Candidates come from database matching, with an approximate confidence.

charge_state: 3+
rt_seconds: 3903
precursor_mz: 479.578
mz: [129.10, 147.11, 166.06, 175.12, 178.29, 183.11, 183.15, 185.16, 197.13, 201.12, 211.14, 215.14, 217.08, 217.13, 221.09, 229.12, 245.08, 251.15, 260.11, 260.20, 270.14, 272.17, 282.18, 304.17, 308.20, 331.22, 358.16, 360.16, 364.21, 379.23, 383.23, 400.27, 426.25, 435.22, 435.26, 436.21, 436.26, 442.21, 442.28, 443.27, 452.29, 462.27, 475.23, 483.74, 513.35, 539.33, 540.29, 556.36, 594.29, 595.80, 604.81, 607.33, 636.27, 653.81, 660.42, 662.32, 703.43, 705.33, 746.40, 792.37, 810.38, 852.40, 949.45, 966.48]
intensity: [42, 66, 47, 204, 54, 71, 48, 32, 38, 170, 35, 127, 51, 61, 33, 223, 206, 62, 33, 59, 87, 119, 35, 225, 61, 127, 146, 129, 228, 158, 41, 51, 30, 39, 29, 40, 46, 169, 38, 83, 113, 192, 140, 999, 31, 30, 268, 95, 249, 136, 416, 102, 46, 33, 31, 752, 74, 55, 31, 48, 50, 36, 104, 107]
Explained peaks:
175.12,y_1 +R
331.22,y_2 +R
607.33,y_4 +FE
304.17,y_4^2
435.22,y_6^2 +FD
966.48,y_7 +P
483.74,y_7^2
540.29,y_8^2 +I
604.81,y_9^2 +E
662.32,y_10^2 +D
229.12,b_2 +ID
358.16,b_3 +E
705.33,y_5-NH3
852.40,y_6-NH3
949.45,y_7-NH3
475.23,y_7-NH3^2
595.80,y_9-H2O^2
653.81,y_10-NH3^2
201.12,a_2
183.15,internal-IP-CO
211.14,internal-IP
217.08,internal-DE-CO
245.08,internal-DE
360.16,internal-PFD
636.27,internal-PFDFE
792.37,internal-PFDFER
Proposed peptide: IDEIPFDFERR (confidence 99%)
Bond coverage: 8 of 10 | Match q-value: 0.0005 | Order taken from the database: F6-D7, F8-E9

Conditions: The analysed material came from Escherichia coli. Anti-FLAG pulldown with TEV elution; sulfo-SDA crosslinking (50-1000 µM) with UV stimulation at 365 nm; LysC/trypsin digestion; Superdex peptide SEC fractionation; nanoLC on 50 cm EASY-Spray C18; Orbitrap Fusion Lumos DDA with HCD; xiSEARCH. Sample conditions: run type: fraction series; strain: K12; material: affinity pull-down eluate from cell lysate; genotype: SPA-tagged rpoB; treatment: anti-FLAG pull-down, bait RpoB; extract: sulfo-SDA crosslinked tryptic peptides, peptide size exclusion fraction; fraction: SEC fraction 11. Peptides were generated by digestion with trypsin. Which instrument? Orbitrap Fusion Lumos.